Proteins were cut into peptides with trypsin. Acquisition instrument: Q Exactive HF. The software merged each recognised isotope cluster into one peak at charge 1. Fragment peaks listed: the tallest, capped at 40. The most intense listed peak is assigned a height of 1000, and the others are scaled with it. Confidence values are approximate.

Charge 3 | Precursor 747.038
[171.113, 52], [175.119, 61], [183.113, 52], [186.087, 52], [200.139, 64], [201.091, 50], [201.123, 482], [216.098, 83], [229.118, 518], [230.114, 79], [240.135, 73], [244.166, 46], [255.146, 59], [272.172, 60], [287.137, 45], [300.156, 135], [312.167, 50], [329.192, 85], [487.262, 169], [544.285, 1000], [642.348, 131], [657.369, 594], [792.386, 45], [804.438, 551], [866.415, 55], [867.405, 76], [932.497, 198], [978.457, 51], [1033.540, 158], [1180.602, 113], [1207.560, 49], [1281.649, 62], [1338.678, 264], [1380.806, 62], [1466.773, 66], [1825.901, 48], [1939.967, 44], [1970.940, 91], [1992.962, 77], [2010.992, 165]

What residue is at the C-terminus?
It is arginine (R).

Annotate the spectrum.
175.12 (y(1) +R) | 272.17 (y(2) +P) | 329.19 (y(3) +G) | 487.26 (y(5) +GT) | 544.29 (y(6) +G) | 657.37 (y(7) +L) | 804.44 (y(8) +F) | 932.50 (y(9) +Q) | 1033.54 (y(10) +T) | 1180.60 (y(11) +F) | 1281.65 (y(12) +T) | 1338.68 (y(13) +G) | 1466.77 (y(14) +K) | 1825.90 (y(17) +TEE) | 1939.97 (y(18) +N) | 2010.99 (y(19) +A) | 229.12 (b(2) +VE) | 300.16 (b(3) +A) | 255.15 (y(2)-NH3) | 312.17 (y(3)-NH3) | 1992.96 (y(19)-H2O) | 201.12 (a(2)) | 171.11 (internal LG) | 186.09 (internal AN) | 216.10 (internal NT) | 230.11 (internal TQ) | 287.14 (internal ANT)

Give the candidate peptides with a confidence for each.
VEANTEEKGTFTQFLGGTGPR (prob. 0.99)

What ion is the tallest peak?
At m/z 544.285: y(6), corresponding to the last 6 residues (GGTGPR), charge 1+.

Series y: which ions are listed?
y1, y2, y3, y5, y6, y7, y8, y9, y10, y11, y12, y13, y14, y17, y18 and y19.

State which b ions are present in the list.
b2 and b3.

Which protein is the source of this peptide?
ethanolamine-phosphate cytidylyltransferase (BJF96_g3845, A0A2J8DHJ8), residues 216 to 236.